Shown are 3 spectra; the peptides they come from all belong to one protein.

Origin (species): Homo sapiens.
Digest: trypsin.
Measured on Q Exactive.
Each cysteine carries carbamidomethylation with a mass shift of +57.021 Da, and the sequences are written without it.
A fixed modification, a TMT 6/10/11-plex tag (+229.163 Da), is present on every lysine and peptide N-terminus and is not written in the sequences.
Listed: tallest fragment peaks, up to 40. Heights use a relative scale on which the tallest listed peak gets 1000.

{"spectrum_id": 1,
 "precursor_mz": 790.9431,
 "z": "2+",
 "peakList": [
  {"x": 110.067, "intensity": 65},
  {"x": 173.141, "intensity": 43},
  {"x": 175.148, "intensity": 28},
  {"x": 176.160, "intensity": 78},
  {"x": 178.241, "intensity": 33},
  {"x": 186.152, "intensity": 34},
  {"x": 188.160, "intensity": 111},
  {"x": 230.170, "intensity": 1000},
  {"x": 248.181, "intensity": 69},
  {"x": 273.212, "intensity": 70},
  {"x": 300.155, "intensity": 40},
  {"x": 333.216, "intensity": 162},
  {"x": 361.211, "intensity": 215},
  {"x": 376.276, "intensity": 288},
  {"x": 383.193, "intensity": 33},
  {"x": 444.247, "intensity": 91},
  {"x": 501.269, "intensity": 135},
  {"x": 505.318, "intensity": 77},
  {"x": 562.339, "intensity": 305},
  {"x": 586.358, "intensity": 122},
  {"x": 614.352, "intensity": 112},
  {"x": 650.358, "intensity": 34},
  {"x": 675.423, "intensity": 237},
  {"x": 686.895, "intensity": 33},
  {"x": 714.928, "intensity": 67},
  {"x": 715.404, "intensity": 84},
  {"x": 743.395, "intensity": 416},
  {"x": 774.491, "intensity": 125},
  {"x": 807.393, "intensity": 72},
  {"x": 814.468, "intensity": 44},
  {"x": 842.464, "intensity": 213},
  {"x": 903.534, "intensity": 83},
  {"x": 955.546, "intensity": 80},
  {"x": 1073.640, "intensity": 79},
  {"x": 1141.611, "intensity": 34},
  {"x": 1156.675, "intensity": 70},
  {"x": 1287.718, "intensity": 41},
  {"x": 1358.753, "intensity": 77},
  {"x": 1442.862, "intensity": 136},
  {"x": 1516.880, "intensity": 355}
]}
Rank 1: MM[Oxidation]GLEVLGEK
Conf.: high
Peak assignments: 376.276 y1 | 505.318 y2 | 562.339 y3 | 675.423 y4 | 774.491 y5 | 903.534 y6 | 1073.640 y8 | 361.211 b1 | 807.393 b5 | 1156.675 y9-64 | 444.247 b2-64 | 501.269 b3-64 | 614.352 b4-64 | 743.395 b5-64 | 842.464 b6-64 | 955.546 b7-64 | 1141.611 b9-64 | 333.216 a1 | 300.155 int GLE | 230.170 cleaved tag

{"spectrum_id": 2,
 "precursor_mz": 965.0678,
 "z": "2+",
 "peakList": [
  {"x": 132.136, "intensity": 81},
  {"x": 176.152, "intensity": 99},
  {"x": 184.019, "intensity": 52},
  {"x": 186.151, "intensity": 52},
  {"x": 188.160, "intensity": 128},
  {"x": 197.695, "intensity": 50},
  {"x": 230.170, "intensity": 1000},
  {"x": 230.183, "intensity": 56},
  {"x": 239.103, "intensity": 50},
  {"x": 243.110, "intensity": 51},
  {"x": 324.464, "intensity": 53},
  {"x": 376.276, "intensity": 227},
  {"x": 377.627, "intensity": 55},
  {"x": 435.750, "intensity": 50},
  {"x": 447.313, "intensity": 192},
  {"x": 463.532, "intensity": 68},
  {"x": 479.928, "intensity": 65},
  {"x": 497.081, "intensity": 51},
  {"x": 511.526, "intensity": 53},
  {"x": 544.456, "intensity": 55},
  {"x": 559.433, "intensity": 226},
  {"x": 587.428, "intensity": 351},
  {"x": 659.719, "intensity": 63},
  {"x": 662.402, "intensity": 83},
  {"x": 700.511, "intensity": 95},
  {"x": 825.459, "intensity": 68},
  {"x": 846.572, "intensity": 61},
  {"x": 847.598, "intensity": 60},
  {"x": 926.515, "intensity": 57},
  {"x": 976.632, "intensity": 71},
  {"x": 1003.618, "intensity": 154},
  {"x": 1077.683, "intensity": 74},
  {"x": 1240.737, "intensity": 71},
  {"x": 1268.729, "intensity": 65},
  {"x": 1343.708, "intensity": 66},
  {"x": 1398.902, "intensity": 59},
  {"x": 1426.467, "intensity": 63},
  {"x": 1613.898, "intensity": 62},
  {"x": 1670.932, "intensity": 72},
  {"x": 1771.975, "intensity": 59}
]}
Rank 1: KLSSETYSQAK
Conf.: very high
Peak assignments: 376.276 y1 | 447.313 y2 | 662.402 y4 | 825.459 y5 | 926.515 y6 | 587.428 b1 | 700.511 b2 | 1003.618 b5 | 559.433 a1 | 230.170 cleaved tag

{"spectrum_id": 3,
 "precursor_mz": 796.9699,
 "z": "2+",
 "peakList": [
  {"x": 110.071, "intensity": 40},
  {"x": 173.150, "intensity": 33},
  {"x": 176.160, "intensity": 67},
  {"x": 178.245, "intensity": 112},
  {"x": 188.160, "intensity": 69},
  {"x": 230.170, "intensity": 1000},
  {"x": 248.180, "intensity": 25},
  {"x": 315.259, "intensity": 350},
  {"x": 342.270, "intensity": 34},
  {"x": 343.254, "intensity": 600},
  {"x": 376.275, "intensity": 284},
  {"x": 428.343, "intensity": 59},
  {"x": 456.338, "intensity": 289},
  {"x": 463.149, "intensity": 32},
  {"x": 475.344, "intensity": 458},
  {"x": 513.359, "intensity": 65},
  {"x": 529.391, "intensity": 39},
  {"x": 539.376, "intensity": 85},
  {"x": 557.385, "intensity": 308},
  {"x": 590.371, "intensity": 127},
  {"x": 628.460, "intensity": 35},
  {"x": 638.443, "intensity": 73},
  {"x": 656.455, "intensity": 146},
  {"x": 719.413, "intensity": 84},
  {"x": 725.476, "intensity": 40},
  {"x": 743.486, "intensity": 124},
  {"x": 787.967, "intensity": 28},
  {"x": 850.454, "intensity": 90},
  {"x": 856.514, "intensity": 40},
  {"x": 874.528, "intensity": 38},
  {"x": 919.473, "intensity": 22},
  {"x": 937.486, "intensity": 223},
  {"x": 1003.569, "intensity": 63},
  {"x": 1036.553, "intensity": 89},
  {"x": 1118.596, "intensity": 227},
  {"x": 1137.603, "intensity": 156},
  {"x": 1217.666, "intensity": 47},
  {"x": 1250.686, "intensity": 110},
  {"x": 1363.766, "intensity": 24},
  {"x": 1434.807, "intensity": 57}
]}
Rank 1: IITVSMEDVK
Conf.: very high
Peak assignments: 376.275 y1 | 475.344 y2 | 590.371 y3 | 719.413 y4 | 850.454 y5 | 937.486 y6 | 1036.553 y7 | 1137.603 y8 | 1250.686 y9 | 343.254 b1 | 456.338 b2 | 557.385 b3 | 656.455 b4 | 743.486 b5 | 874.528 b6 | 1003.569 b7 | 1118.596 b8 | 1217.666 b9 | 919.473 y6-18 | 539.376 b3-18 | 638.443 b4-18 | 725.476 b5-18 | 856.514 b6-18 | 315.259 a1 | 428.343 a2 | 529.391 a3 | 628.460 a4 | 787.967 precursor-18^2 | 463.149 int SMED | 230.170 cleaved tag

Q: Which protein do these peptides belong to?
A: RNA cytosine C(5)-methyltransferase NSUN2 (NSUN2, Q08J23).

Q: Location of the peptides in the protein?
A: IITVSMEDVK (619-628), KLSSETYSQAK (640-650), MMGLEVLGEK (701-710).

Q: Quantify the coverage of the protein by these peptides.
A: 31 of its 767 residues (4%).